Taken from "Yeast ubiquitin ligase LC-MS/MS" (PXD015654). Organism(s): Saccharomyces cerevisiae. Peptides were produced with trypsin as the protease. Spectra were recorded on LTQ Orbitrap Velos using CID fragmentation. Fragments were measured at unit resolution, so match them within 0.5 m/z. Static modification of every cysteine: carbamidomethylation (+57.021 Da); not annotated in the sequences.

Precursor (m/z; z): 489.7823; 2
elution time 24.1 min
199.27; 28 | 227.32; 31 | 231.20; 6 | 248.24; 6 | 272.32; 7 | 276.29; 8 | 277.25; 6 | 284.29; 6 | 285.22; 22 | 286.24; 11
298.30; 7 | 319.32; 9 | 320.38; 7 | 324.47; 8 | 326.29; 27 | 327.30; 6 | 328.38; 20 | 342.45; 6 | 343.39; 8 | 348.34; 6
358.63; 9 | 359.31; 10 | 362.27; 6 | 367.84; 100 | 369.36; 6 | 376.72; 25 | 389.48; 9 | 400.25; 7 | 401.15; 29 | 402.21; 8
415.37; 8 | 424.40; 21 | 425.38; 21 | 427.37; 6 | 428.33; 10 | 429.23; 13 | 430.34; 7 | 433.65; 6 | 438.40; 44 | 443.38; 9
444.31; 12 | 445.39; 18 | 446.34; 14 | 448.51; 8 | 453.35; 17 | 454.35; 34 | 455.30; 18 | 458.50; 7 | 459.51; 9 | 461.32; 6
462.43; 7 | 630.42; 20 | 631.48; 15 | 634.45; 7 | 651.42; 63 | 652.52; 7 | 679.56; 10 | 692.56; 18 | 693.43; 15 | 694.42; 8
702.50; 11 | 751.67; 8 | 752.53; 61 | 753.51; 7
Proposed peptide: LLTPENASK[Label:13C(6)] (high)
Theoretical neutral mass: 977.5489 Da
Precursor mass error: +1.2 ppm
Backbone bonds with an ion: 2 of 8
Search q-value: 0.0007
Protein match: Vacuolar zinc transporter COT1 (COT1, P32798)
Location: 204-212
Protein's organism: Saccharomyces cerevisiae
Neutral mass: 977.550 Da
Labelled peaks: 651.42 y6 | 326.29 y6²⁺ | 752.53 y7 | 227.32 b2 | 328.38 b3 | 634.45 y6-NH3 | 367.84 y7-H2O²⁺ | 199.27 a2 | 425.38 y4 or b4 | 652.52 y6 M+1 | 753.51 y7 M+1